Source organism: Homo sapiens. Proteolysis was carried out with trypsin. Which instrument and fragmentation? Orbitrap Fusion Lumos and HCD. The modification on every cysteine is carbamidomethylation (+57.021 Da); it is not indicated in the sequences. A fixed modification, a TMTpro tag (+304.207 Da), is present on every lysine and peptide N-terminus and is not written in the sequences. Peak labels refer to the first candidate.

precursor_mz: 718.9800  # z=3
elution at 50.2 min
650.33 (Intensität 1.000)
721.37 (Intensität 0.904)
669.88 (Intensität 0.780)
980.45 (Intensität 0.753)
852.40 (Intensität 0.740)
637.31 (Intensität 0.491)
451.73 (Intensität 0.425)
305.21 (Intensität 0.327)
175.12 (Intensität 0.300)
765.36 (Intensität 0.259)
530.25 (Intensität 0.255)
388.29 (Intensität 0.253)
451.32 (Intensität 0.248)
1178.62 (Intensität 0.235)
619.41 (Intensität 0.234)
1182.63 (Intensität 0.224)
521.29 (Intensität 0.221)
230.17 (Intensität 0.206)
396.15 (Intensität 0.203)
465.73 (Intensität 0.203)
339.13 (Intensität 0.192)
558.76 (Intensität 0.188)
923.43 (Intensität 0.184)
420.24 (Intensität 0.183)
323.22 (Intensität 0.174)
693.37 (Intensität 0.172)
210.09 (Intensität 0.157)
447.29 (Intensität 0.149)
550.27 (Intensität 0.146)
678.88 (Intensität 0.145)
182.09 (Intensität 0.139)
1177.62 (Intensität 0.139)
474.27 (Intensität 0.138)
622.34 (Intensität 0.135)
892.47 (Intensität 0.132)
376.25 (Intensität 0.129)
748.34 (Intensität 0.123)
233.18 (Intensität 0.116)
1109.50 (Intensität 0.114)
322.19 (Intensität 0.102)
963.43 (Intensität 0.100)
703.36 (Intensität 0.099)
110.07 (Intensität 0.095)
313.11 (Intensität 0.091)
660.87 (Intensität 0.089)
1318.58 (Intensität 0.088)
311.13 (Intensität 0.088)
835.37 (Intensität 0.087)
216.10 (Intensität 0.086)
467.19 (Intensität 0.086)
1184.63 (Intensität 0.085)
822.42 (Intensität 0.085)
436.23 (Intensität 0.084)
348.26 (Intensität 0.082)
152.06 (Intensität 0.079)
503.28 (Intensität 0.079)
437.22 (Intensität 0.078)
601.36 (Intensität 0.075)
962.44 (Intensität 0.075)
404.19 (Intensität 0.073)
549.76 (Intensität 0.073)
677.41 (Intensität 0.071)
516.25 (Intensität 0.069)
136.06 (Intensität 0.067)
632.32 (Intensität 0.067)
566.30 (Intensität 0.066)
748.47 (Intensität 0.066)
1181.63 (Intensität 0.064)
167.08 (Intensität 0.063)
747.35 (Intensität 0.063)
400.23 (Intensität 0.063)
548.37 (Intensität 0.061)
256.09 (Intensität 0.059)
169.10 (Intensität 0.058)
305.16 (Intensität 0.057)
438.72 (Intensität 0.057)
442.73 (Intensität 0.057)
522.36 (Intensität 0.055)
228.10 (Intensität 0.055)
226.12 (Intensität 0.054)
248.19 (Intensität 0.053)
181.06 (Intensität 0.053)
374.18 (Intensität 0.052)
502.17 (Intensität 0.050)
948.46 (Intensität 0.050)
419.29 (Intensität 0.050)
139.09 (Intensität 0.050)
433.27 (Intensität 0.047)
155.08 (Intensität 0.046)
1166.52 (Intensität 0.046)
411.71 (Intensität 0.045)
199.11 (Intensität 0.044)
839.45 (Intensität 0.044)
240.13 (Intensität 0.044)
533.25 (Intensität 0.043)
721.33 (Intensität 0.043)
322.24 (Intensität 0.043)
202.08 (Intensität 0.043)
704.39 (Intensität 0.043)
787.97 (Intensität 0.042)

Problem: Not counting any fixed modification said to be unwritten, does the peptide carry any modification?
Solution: Yes. Present: phosphorylation on S6.

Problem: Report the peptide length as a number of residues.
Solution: Peptide length = 17 residues.

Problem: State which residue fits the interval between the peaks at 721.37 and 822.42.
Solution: Difference 101.05, in line with threonine (T) (residue mass 101.05).

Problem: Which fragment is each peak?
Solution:
175.12,y1+
202.08,SN internal
216.10,SQ internal
305.16,y2-NH3+
305.21,intact tag
322.19,y2+
374.18,y6-H2O++
420.24,b1+
436.23,y3+
503.28,b2-H2O+
521.29,b2+
533.25,y4-NH3+
550.27,y4+
622.34,a3+
632.32,b3-H2O+
637.31,y5+
650.33,b3+
693.37,a4+
703.36,b4-H2O+
721.37,b4+
747.35,y6-H2O+
748.34,y6-NH3+
765.36,y6+
822.42,b5+
835.37,y7-NH3+
852.40,y7+
923.43,y8+
948.46,b7-H3PO4+
962.44,y9-H2O+
963.43,y9-NH3+
980.45,y9+
1109.50,y10+
1166.52,y11+

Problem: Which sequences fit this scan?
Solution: DTEATS[+79.9663]GEGASQSNNFR
Chance of being right: 98%

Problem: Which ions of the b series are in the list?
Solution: b1, b2, b3, b4 and b5.

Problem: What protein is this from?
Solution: Zinc finger protein 618 (ZNF618, Q5T7W0), residues 171 to 187.